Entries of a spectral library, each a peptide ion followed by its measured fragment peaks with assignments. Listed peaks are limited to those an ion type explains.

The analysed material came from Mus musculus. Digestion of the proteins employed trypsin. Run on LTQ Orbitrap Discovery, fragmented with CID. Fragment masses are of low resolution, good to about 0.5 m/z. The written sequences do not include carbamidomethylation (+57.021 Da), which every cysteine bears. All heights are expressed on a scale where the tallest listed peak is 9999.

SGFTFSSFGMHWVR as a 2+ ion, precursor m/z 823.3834
Peak: 460.4 / 3156 (y3)
Peak: 461.5 / 1225 (y3 13C)
Peak: 522.3 / 1781 (b5-H2O)
Peak: 597.4 / 5224 (y4)
Peak: 598.4 / 1173 (y4 13C)
Peak: 627.6 / 2130 (y10(2+) or b6)
Peak: 678.2 / 3579 (y11(2+))
Peak: 714.4 / 664 (b7)
Peak: 728.6 / 2304 (y5)
Peak: 729.7 / 1151 (y5 13C)
Peak: 751.5 / 765 (y12(2+))
Peak: 785.3 / 7900 (y6)
Peak: 786.4 / 3193 (y6 13C)
Peak: 814.7 / 9999 (precursor-H2O(2+))
Peak: 932.6 / 3816 (y7)
Peak: 933.6 / 1006 (y7 13C)
Peak: 1019.5 / 4199 (y8)
Peak: 1031.4 / 695 (b10-H2O)
Peak: 1106.5 / 7470 (y9)
Peak: 1107.5 / 3789 (y9 13C)
Peak: 1186.5 / 3076 (b11)
Peak: 1187.6 / 1819 (b11 13C)
Peak: 1253.5 / 3364 (y10)
Peak: 1254.5 / 1028 (y10 13C)
Peak: 1372.6 / 2345 (b12)
Peak: 1373.5 / 698 (b12 13C)
Peak: 1453.8 / 459 (b13-H2O)
Peak: 1471.6 / 1459 (b13)
Confidence in the match: 99%

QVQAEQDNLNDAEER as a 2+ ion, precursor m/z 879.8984
Peak: 304.2 / 2458 (y2)
Peak: 338.3 / 546 (b3-H2O)
Peak: 339.3 / 1911 (b3-NH3)
Peak: 356.3 / 426 (b3)
Peak: 410.3 / 1485 (b4-NH3)
Peak: 415.3 / 544 (y3-H2O)
Peak: 433.3 / 2903 (y3)
Peak: 486.2 / 412 (y4-H2O)
Peak: 504.3 / 4768 (y4)
Peak: 538.4 / 892 (b5-H2O)
Peak: 539.2 / 1578 (b5-NH3)
Peak: 556.4 / 556 (b5)
Peak: 601.4 / 518 (y5-H2O)
Peak: 619.3 / 4279 (y5)
Peak: 666.3 / 888 (b6-H2O)
Peak: 684.3 / 431 (b6)
Peak: 702.3 / 929 (y12(2+))
Peak: 715.3 / 710 (y6-H2O)
Peak: 716.4 / 817 (y6-NH3)
Peak: 733.3 / 9999 (y6)
Peak: 757.6 / 3374 (y13-H2O(2+))
Peak: 766.4 / 3440 (y13(2+))
Peak: 781.5 / 3181 (b7-H2O)
Peak: 782.5 / 1709 (b7-H2O 13C)
Peak: 799.3 / 922 (b7)
Peak: 846.5 / 3813 (y7)
Peak: 847.6 / 445 (y7 13C)
Peak: 895.6 / 705 (b8-H2O)
Peak: 943.5 / 854 (y8-NH3)
Peak: 960.5 / 7875 (y8)
Peak: 961.5 / 1054 (y8 13C)
Peak: 1009.5 / 5541 (b9-NH3)
Peak: 1010.6 / 730 (b9-NH3 13C)
Peak: 1058.5 / 1297 (y9-NH3)
Peak: 1075.5 / 8129 (y9)
Peak: 1076.6 / 831 (y9 13C)
Peak: 1122.5 / 426 (b10-H2O)
Peak: 1123.5 / 898 (b10-NH3)
Peak: 1140.5 / 571 (b10)
Peak: 1186.6 / 3225 (y10-NH3)
Peak: 1187.5 / 665 (y10-NH3 13C)
Peak: 1203.5 / 7099 (y10)
Peak: 1204.5 / 890 (y10 13C)
Peak: 1255.5 / 1246 (b11)
Peak: 1309.7 / 1085 (b12-NH3)
Peak: 1314.6 / 849 (y11-H2O)
Peak: 1315.6 / 1050 (y11-NH3)
Peak: 1332.5 / 3486 (y11)
Peak: 1333.6 / 550 (y11 13C)
Peak: 1386.6 / 576 (y12-NH3)
Peak: 1403.7 / 4487 (y12)
Peak: 1437.6 / 1272 (b13-H2O)
Peak: 1438.4 / 871 (b13-H2O 13C)
Peak: 1455.6 / 869 (b13)
Peak: 1513.8 / 593 (y13-H2O)
Peak: 1514.7 / 1296 (y13-NH3)
Peak: 1531.6 / 1600 (y13)
Peak: 1532.6 / 381 (y13 13C)
Peak: 1566.8 / 494 (b14-H2O)
Peak: 1584.6 / 452 (b14)
Peak: 1585.6 / 348 (b14 13C)
Confidence in the match: 99%